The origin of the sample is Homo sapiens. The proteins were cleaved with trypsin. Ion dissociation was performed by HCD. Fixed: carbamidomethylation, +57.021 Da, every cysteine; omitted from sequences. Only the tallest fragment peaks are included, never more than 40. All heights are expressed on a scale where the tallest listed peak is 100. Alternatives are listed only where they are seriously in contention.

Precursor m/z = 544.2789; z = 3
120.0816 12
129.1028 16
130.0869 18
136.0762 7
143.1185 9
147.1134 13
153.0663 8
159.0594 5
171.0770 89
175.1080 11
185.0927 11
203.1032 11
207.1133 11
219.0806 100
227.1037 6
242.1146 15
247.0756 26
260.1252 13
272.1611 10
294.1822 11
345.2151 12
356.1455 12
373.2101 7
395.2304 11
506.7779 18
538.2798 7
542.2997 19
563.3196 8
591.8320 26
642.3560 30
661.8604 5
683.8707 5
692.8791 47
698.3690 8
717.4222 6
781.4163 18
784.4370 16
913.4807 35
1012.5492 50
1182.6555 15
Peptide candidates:
1. DMTTGIVENKFTFK (very high)
Modified residues: none
Protein match: Guanine nucleotide-binding protein G(z) subunit alpha (GNAZ, P19086)
Protein positions: 180-193
Neutral mass: 1629.815 Da
Order not shown by the fragments: D1-M2, N9-K10
Peak annotations: immonium F (120.08), y1-H2O+ (129.10), y1-NH3+ (130.09), y1+ (147.11), int. TT-CO (175.11), int. TT-H2O (185.09), int. TT (203.10), a2+ (219.08), int. TTG-H2O (242.11), b2+ (247.08), int. TTG (260.13), int. TGI (272.16), y2+ (294.18), int. TTGI (373.21), y3+ (395.23), y8++ (506.78), prec-H2O+++ (538.28), y4+ (542.30), y9++ (563.32), y10++ (591.83), y11++ (642.36), y12-H2O++ (683.87), y12++ (692.88), y6+ (784.44), y7+ (913.48), y8+ (1012.55), y10+ (1182.66)